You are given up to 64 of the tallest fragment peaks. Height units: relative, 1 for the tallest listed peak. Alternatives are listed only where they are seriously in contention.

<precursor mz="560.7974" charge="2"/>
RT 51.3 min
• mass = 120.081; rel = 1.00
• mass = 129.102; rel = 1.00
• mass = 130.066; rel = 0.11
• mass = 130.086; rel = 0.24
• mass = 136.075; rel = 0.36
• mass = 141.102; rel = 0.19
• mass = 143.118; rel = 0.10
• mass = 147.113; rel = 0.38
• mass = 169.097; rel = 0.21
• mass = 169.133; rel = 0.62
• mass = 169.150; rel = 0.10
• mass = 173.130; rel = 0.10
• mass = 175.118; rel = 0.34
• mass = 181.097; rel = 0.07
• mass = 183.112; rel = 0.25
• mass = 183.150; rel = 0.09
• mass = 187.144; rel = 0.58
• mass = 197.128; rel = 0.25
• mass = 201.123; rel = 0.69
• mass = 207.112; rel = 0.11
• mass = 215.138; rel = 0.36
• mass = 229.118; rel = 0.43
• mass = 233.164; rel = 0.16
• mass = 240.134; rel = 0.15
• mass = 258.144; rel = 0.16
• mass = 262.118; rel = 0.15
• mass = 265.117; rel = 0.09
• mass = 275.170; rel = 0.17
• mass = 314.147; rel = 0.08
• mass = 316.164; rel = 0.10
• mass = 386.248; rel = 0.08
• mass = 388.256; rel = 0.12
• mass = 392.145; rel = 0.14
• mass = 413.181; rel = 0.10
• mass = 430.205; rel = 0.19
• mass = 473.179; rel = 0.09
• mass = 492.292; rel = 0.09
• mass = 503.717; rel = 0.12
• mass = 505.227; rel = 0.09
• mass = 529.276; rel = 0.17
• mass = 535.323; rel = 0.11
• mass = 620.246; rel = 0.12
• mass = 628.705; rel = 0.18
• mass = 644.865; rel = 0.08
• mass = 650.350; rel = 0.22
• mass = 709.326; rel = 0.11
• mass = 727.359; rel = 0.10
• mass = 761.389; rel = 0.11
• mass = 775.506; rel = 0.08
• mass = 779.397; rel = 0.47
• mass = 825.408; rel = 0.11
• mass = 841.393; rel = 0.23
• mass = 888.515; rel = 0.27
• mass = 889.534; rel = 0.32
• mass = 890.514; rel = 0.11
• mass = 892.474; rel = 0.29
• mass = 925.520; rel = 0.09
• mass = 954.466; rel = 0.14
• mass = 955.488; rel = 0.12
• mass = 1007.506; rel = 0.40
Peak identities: 147.113 -> y1 +K | 275.170 -> y2 +Q | 388.256 -> y3 +L | 535.323 -> y4 +F | 650.350 -> y5 +D | 779.397 -> y6 +E | 892.474 -> y7 +I | 1007.506 -> y8 +D | 229.118 -> b2 +LD | 129.102 -> y1-H2O | 130.086 -> y1-NH3 | 258.144 -> y2-NH3 | 761.389 -> y6-H2O | 201.123 -> a2 | 392.145 -> internal EDF | 505.227 -> internal IEDF | 120.081 -> F immonium
Proposed sequence: LDIEDFLQK (confidence 99%)
Modifications: none
Formula: C51H81N11O17
Monoisotopic mass: 1119.5812 Da
Precursor mass error: -0.8 ppm
Share of listed intensity explained: 45%
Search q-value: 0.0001
Neutral mass: 1119.580 Da

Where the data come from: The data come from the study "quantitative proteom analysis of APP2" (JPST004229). Source organism: Arabidopsis thaliana. Peptides were generated by digestion with trypsin. Mass spectrometer Orbitrap Exploris 480, fragmentation HCD.